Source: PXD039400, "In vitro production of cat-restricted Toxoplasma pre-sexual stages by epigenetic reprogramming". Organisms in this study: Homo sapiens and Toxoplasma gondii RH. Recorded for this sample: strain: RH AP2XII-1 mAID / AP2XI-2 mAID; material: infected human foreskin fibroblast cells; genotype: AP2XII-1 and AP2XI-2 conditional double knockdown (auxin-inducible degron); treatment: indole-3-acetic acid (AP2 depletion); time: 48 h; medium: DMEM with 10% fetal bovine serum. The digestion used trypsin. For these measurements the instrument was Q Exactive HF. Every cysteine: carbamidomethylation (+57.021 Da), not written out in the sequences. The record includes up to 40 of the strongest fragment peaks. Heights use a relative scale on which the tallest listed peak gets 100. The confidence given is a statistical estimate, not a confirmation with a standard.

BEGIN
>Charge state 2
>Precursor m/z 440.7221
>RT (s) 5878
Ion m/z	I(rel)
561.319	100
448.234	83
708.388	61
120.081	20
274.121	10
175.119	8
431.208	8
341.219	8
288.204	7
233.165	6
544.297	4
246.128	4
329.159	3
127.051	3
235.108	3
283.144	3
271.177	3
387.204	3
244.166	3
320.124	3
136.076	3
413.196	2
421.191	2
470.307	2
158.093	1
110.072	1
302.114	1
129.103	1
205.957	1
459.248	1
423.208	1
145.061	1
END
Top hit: GDFLCLR
Match confidence: 99%
Mods: only the fixed ones; Chemical formula: C38H61N11O11S; Mass error: +2.7 ppm; Cleavages seen: 5 of 6; Source protein: Eukaryotic translation initiation factor 3 subunit B (BN1205_053270, B9PYW7); Protein positions: 446-452; Species: Toxoplasma gondii; Order not fixed by the main ion series: G1-D2
Explained peaks: y4 561.32, y3 448.23, y5 708.39, imm. F 120.08, int(LC) 274.12, y1 175.12, y3-NH3 431.21, y2 288.20, y4-NH3 544.30, int(LC-CO) 246.13, y2-NH3 271.18, int(LCL) 387.20, b3 320.12, int(FLC) 421.19, y1-NH3 158.09, b3-H2O 302.11, a2 145.06